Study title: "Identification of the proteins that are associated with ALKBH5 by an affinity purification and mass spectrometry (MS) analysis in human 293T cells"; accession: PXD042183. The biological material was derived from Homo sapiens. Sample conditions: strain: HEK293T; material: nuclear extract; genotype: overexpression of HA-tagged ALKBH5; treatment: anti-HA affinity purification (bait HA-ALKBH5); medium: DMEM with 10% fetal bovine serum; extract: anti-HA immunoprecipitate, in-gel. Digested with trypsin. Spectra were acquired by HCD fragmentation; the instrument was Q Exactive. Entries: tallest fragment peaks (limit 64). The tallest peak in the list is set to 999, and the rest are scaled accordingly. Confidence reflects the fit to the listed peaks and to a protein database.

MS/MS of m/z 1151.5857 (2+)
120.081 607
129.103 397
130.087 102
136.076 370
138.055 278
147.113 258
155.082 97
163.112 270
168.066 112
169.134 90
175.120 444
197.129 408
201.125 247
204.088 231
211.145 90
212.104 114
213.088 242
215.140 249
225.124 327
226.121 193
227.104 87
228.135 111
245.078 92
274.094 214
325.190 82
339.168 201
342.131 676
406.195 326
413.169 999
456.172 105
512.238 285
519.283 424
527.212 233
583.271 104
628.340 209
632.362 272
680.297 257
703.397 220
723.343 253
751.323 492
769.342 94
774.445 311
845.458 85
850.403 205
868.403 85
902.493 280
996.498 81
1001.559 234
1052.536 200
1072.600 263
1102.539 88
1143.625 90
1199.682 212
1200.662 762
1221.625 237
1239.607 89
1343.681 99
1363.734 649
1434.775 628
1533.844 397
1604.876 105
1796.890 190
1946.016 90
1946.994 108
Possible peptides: no reliable match